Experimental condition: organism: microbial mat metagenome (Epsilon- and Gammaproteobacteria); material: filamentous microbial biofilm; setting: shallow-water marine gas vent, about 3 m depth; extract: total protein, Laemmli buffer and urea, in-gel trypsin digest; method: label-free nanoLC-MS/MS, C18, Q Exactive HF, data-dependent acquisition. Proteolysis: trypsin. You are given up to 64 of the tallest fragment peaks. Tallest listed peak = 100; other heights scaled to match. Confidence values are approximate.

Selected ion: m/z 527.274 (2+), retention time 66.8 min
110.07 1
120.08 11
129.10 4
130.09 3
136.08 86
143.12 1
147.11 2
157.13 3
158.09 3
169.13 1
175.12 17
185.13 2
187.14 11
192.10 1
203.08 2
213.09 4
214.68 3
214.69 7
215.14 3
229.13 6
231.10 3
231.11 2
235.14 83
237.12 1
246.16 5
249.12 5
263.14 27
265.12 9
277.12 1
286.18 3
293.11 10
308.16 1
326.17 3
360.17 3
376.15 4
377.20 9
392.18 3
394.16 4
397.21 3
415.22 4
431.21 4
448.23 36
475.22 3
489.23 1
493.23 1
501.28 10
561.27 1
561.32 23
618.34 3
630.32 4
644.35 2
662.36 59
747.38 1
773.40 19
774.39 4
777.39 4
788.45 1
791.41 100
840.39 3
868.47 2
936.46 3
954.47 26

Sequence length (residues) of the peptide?
Number of residues: 9.

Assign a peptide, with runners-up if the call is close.
VYETIAMAR, high

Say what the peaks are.
136.08 is immonium Y; 157.13 is IA-28 internal; 158.09 is y1-17; 175.12 is y1; 185.13 is IA internal; 187.14 is TI-28 internal; 203.08 is AM internal; 213.09 is ET-18 internal; 215.14 is TI internal; 229.13 is y2-17; 231.10 is ET internal; 235.14 is a2; 246.16 is y2; 263.14 is b2; 265.12 is YE-28 internal; 286.18 is TIA internal; 293.11 is YE internal; 360.17 is y3-17; 376.15 is YET-18 internal; 377.20 is y3; 392.18 is b3; 394.16 is YET internal; 415.22 is ETIA internal; 431.21 is y4-17; 448.23 is y4; 475.22 is b4-18; 493.23 is b4; 561.32 is y5; 644.35 is y6-18; 662.36 is y6; 773.40 is y7-18; 791.41 is y7; 936.46 is y8-18; 954.47 is y8

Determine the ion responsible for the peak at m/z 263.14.
Peak m/z 263.14 -> b2: the first 2 residues (VY), charge 1+.

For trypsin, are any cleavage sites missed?
The peptide contains none.

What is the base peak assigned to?
The peak at m/z 791.41 is the ion y7, which here means the last 7 residues (ETIAMAR), charge 1+.